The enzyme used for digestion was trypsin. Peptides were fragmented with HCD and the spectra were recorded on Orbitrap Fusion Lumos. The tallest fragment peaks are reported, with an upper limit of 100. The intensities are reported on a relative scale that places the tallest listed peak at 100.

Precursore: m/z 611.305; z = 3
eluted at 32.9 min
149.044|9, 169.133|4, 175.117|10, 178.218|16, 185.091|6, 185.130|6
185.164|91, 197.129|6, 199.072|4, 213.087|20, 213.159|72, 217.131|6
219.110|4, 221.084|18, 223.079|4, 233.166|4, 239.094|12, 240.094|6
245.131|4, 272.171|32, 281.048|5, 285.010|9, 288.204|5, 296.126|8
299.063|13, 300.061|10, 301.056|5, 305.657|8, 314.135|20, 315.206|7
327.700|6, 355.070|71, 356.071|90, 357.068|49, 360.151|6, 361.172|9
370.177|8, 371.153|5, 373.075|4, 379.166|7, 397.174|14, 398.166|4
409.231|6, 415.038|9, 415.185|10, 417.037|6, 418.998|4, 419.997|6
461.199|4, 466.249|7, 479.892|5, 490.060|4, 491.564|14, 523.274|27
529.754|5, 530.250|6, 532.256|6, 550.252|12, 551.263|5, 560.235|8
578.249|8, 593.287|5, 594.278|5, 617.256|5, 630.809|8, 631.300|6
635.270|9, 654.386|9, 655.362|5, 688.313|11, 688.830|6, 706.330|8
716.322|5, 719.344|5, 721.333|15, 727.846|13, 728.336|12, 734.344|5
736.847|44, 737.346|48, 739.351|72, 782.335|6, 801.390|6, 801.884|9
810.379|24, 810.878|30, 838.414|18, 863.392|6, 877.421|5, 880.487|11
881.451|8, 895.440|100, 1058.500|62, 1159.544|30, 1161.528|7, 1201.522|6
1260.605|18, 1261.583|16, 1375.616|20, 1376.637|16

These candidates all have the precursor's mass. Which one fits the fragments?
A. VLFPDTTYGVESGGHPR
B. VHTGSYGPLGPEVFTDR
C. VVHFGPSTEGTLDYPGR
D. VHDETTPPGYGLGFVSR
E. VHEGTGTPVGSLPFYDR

Candidate A: VLFPDTTYGVESGGHPR.

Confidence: 0.99
Peak annotations: 175.117 is y1, 272.171 is y2, 409.231 is y3, 466.249 is y4, 523.274 is y5, 305.657 is y6++, 739.351 is y7, 370.177 is y7++, 838.414 is y8, 895.440 is y9, 1058.500 is y10, 529.754 is y10++, 1159.544 is y11, 1260.605 is y12, 630.809 is y12++, 1375.616 is y13, 688.313 is y13++, 736.847 is y14++, 491.564 is y14+++, 810.379 is y15++, 213.159 is b2, 593.287 is y6-NH3, 721.333 is y7-H2O, 361.172 is y7-H2O++, 877.421 is y9-H2O, 727.846 is y14-H2O++, 728.336 is y14-NH3++, 185.164 is a2, 185.091 is internal-PD-CO, 213.087 is internal-PD, 296.126 is internal-PDT-H2O, 314.135 is internal-PDT, 415.185 is internal-PDTT, 461.199 is internal-FPDT, 578.249 is internal-PDTTY, 635.270 is internal-PDTTYG, 530.250 is y10++ isotope, 737.346 is y14++ isotope, 810.878 is y15++ isotope